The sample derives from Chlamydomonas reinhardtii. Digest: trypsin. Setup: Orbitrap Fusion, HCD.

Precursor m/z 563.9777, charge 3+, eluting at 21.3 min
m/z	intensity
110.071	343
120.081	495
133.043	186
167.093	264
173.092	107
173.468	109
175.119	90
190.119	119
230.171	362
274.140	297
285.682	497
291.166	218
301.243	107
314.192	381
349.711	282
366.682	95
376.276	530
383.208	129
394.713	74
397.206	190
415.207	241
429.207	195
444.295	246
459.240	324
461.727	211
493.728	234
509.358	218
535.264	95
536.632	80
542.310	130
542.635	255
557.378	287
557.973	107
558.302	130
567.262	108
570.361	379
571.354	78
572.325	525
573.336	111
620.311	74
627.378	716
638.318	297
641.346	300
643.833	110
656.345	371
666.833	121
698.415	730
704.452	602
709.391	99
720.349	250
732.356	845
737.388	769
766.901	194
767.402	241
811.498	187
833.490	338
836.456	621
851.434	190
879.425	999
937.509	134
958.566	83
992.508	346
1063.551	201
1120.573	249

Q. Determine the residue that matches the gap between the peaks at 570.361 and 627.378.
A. Peak-to-peak difference 57.017; matches glycine (G), residue mass 57.021.

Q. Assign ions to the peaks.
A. y1 +K(+229.16) = 376.276, y2 +H(+57.02) = 570.361, y2^2 = 285.682, y3 +G = 627.378, y3^2 = 314.192, y4 +A = 698.415, y4^2 = 349.711, y5 +L = 811.498, y6 +F = 958.566, b2 +(+229.16)-ND = 459.240, b3 +I = 572.325, b4 +C(+57.02) = 732.356, b5 +F = 879.425, b6 +L = 992.508, b7 +A = 1063.551, b8 +G = 1120.573, a5 = 851.434, p-H2O^3 = 557.973, p-NH3^3 = 558.302, immonium H = 110.071, immonium F = 120.081, immonium C(cam) = 133.043, intact tag = 230.171

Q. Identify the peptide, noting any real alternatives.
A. (+229.16)-NDIC(+57.02)FLAGH(+57.02)K(+229.16)
Match confidence: good